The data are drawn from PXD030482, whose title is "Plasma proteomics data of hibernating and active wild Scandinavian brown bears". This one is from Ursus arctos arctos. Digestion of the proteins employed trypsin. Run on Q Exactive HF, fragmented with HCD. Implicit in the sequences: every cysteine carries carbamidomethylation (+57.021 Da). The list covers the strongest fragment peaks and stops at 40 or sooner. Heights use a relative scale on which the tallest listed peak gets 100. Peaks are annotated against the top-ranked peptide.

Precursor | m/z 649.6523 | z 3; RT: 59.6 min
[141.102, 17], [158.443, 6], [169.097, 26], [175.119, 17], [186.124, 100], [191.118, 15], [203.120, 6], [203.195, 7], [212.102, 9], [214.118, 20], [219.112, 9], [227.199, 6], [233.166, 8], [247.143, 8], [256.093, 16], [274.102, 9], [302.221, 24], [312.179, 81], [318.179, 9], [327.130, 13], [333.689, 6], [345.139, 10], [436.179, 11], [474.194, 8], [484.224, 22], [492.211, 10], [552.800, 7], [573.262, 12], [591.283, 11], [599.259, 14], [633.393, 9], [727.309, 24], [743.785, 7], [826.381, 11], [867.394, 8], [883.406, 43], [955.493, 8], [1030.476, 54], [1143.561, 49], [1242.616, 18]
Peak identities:
175.119  y1
312.179  y2
484.224  y4
599.259  y5
727.309  y6
826.381  y7
883.406  y8
1030.476  y9
1143.561  y10
1242.616  y11
214.118  b2
186.124  a2
191.118  int(AF-CO)
219.112  int(AF)
247.143  int(FV)
256.093  int(DGT-H2O)
274.102  int(DGT)
318.179  int(AFV)
345.139  int(DGTA)
ID: NVDGTAFVIFGVQDGDHR, very strong
Molecular formula: C85H127N25O28
Calculated mass: 1945.9282 Da
Error: +3.5 ppm
Backbone bonds with an ion: 11 of 17
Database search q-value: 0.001
Residues whose order the peaks leave open: N1-V2, D3-F7, G15-D16